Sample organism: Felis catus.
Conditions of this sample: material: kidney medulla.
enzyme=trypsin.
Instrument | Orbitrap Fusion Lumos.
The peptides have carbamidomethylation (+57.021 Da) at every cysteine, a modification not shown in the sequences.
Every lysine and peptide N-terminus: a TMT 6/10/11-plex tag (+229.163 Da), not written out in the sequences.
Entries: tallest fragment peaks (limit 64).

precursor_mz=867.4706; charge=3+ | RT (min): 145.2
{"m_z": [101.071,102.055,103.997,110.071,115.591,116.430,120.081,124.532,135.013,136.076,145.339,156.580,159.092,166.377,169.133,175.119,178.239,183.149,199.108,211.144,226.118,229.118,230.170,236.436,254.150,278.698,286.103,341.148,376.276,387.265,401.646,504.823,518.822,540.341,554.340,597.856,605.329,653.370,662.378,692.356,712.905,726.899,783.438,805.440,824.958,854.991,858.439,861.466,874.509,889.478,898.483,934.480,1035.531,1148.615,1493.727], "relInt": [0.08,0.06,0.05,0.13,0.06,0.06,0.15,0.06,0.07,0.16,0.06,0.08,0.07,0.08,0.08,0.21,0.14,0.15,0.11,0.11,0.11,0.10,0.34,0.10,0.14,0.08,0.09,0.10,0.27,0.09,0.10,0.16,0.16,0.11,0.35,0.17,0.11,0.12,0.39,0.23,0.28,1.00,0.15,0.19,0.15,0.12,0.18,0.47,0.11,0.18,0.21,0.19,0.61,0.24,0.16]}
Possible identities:
  ERPIPTLASEEITELSETLSR [0.99]
Formula: C109[13C]4H191N28[15N]O40
Share of listed intensity explained: 64%
Backbone bonds with an ion: 11 of 20
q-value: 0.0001
Source protein: Protein phosphatase 1 regulatory subunit 18 (PPP1R18, A0ABI7ZZ63)
Neutral mass: 2599.390 Da
Stretches of unproven order: E1-L7, E17-S20
Fragment annotation: immonium E 102.055, y1+ 175.119, internal PI-CO 183.149, internal PT 199.108, internal PI 211.144, intact tag 230.170, b7++ 518.822, b8++ 554.340, b9++ 597.856, y5+ 605.329, b10-H2O++ 653.370, b10++ 662.378, y6+ 692.356, b11++ 726.899, b12++ 783.438, y7+ 805.440, b13-H2O++ 824.958, parent-H2O+++ 861.466, b14-H2O++ 889.478, b14++ 898.483, y8+ 934.480, y9+ 1035.531, y10+ 1148.615, y13+ 1493.727